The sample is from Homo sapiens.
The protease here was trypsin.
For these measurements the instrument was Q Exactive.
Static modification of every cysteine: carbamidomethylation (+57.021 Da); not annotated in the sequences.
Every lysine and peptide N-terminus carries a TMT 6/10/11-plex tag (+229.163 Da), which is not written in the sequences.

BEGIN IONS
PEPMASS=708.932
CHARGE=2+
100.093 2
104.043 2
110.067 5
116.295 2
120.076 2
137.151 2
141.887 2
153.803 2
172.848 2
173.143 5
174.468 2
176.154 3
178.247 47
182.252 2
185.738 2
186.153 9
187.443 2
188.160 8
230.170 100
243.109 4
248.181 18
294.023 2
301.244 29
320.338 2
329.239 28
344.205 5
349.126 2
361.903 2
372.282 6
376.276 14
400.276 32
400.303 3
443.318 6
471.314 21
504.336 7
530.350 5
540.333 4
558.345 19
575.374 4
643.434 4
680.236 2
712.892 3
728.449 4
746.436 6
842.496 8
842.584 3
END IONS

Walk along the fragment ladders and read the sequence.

The 2+ precursor at m/z 708.932 corresponds to a neutral mass of 1415.849 Da.

From the C-terminus, the y series, with water plus one proton (19.018) as its origin:
y1 376.276: +357.258 = K(+229.16)
y2 504.336: +128.060 = Q
y3 575.374: +71.038 = A
y5 746.436: +171.062 = tentatively G + N, order unknown
Taking the last y ion from MH+ leaves 670.42 = a gap (residues unknown)

Starting from a proton (1.007), the b series reads from the N-terminus:
b1 329.239: +328.232 = V with the terminal +229.16
b2 400.276: +71.037 = A
b3 471.314: +71.038 = A
b4 558.345: +87.031 = S
b6 728.449: +170.104 = tentatively A + V, or G + L/I, order unknown
b7 842.496: +114.047 = N
(MH+ - H2O) less the final b ion: 556.35 = a gap (residues unknown)

The complement of y 746.436 lies 113.08 from b 558.345: L/I
The complement of y 746.436 lies 57.02 from b 728.449: G

Matched to VAASIGNAQK, 1415.850 Da calc. Note that the steps do not separate L from I.

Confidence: 99%
Fragment ions:
m/z 230.170: tag ion
m/z 400.276: b2
m/z 301.244: a1
m/z 329.239: b1
m/z 471.314: b3
m/z 558.345: b4
m/z 376.276: y1
m/z 842.496: b7
m/z 504.336: y2
m/z 746.436: y5
m/z 372.282: a2
m/z 443.318: a3
m/z 530.350: a4
m/z 575.374: y3
m/z 728.449: b6
m/z 540.333: b4-H2O
m/z 243.109: GNA internal